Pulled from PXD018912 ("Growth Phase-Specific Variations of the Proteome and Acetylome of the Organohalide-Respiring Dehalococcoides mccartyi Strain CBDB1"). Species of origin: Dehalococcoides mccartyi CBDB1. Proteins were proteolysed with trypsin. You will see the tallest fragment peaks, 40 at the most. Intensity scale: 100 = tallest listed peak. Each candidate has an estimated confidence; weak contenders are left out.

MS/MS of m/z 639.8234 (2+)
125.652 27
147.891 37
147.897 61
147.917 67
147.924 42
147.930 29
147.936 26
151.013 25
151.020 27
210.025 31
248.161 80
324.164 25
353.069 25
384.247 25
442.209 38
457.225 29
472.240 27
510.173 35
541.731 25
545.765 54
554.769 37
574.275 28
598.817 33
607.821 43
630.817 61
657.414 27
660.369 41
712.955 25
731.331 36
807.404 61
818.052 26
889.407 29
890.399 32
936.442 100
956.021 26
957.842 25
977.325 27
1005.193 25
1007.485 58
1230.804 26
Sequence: LGTAEM(ox)GNQITK (very strong)
Mods: oxidation on M6
Chemical formula: C52H91N15O20S
Calculated mass: 1277.6286 Da
Precursor error: +2.9 ppm
Matched intensity: 39%
Bonds covered: 6 of 11
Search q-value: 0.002
Source protein: 3-isopropylmalate dehydrogenase (leuB, Q3ZXI7)
Neutral mass: 1277.632 Da
Order not fixed by the main ion series: L1-G2, G7-I10, T11-K12
Ion assignments:
936.442 y(8)
248.161 y(2)
630.817 p-H2O++
807.404 y(7)
1007.485 y(9)
545.765 y(10)-H2O++
607.821 p-CH4SO++
660.369 y(6)
554.769 y(10)++
574.275 y(11)-H2O++
472.240 b(5)